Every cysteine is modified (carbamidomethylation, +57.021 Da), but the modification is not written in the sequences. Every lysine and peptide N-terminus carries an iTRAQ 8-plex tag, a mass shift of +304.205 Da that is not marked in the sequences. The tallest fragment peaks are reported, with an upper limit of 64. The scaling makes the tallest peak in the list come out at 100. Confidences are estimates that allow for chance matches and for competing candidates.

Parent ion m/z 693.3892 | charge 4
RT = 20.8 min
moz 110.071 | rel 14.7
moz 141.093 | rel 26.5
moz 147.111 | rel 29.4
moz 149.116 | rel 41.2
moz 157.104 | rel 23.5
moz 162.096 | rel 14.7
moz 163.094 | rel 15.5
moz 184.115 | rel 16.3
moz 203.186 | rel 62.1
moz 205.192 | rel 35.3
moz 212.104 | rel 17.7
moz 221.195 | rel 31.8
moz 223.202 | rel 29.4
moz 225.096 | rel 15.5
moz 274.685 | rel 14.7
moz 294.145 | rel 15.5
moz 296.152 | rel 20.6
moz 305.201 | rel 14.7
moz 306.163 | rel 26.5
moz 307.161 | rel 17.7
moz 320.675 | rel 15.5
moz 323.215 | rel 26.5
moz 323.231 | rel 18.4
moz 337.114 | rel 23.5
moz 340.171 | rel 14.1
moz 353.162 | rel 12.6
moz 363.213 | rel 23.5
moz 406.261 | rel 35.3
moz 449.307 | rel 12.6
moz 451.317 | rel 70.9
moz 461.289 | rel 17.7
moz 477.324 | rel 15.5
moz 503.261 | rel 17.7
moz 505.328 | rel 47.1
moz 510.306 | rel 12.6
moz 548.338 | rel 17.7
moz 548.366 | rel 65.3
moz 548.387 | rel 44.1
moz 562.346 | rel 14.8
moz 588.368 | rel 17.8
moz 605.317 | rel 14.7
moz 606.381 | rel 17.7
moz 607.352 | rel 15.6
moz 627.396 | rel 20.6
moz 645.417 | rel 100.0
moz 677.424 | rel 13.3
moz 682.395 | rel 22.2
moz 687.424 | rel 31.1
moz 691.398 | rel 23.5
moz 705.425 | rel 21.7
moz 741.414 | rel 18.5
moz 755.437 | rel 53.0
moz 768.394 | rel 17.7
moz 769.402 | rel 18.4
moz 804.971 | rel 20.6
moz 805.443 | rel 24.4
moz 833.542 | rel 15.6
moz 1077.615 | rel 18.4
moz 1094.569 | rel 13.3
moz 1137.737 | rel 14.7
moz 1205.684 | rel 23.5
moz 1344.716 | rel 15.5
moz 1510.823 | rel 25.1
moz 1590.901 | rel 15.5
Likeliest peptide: TVTVKEDQVM(ox)QQNPPK [99%]
Modified residues: oxidation on M10
Formula: C99[13C]21H204N31[15N]3O37S
Monoisotopic mass: 2769.5463 Da
Protein: Myosin-7 (MYH7, A0ABI7YM36)
Protein positions: 68-83
Protein's organism: Felis catus
Order not fixed by the main ion series: V4-K5, E6-D7, M10-N13
Annotated peaks: y2++ (274.685), y3++ (323.215), b1 (406.261), y1 (451.317), b2 (505.328), y2 (548.366), b3-H2O (588.368), b3 (606.381), y3 (645.417), b7-H2O++ (682.395), b4-H2O (687.424), b7++ (691.398), b8++ (755.437), b9++ (804.971), b5 (1137.737), b9-H2O (1590.901)

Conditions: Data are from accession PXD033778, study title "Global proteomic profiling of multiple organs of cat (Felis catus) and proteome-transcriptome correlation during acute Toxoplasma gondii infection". The origin of the sample is Felis catus. Conditions of this sample: time: 7 days post-infection. Enzyme: trypsin. The data come from TripleTOF 5600.